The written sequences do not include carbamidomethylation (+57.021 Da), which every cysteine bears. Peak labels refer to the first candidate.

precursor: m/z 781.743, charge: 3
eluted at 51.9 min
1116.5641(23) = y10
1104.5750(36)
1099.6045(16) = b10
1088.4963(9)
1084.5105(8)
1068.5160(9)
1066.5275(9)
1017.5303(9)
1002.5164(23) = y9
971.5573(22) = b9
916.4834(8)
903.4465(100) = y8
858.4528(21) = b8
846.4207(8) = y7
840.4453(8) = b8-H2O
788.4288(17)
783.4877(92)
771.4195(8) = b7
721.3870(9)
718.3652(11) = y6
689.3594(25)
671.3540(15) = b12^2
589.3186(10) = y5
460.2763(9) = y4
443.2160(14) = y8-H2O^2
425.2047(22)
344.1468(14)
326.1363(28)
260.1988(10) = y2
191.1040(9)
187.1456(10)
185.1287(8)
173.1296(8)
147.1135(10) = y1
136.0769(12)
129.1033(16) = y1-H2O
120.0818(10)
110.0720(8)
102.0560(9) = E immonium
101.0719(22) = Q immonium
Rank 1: LGLTKEESLQQNVGQEEAEIK
Match confidence: very high, 99%
Modified residues: none | Formula: C99H167N27O38 | Calculated monoisotopic mass: 2342.1965 Da | Matched intensity: 50% | From protein: Polycomb group protein ASXL1 (ASXL1, Q8IXJ9) | Organism: Homo sapiens | Observed mass: 2342.207 Da | Residues whose order the peaks leave open: L1-E7, A18-E19

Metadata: The sample analysed here came from Homo sapiens. Experimental condition: extract: whole proteome; method: triplex SILAC (light/medium/heavy), basic reversed-phase fractionation, Q Exactive; silac mix: light DMSO, medium lenalidomide 1 uM, heavy lenalidomide 10 uM; fraction: 15. Digestion protease: trypsin. Acquired with HCD fragmentation.